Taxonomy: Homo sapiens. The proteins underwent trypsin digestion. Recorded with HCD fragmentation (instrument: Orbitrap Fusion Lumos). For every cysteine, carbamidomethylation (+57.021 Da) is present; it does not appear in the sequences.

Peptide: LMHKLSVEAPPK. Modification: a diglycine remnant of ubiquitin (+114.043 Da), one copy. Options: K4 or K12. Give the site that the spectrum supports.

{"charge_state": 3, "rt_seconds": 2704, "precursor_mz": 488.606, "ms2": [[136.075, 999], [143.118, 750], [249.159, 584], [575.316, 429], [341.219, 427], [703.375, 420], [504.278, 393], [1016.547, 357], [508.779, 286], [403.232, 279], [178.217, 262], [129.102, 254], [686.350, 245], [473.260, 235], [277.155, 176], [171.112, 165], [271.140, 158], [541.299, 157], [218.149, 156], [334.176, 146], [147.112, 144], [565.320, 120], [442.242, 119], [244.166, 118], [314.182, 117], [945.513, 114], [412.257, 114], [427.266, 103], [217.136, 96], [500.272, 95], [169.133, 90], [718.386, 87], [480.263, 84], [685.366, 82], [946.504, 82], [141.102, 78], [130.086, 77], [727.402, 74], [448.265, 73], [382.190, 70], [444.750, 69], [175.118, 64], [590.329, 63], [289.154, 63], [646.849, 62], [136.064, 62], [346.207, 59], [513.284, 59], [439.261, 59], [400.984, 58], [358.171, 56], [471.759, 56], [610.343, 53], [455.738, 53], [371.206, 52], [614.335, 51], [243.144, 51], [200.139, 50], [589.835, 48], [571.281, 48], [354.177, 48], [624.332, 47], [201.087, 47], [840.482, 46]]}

The site is K4, that is, LMHK(gg)LSVEAPPK. Looking at y3(2+) at 171.112, y3 at 341.219 and y5 at 541.299, the match is with K4, not with K12.

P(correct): 0.99
Fragment annotation: 147.112: y1 +K; 244.166: y2 +P; 341.219: y3 +P; 171.112: y3(2+); 412.257: y4 +A; 541.299: y5 +E; 727.402: y7 +SV; 840.482: y8 +L; 610.343: y10(2+) +HK(gg); 382.190: b3 +LMH; 624.332: b4 +K(gg); 129.102: y1-H2O; 130.086: y1-NH3; 217.136: a2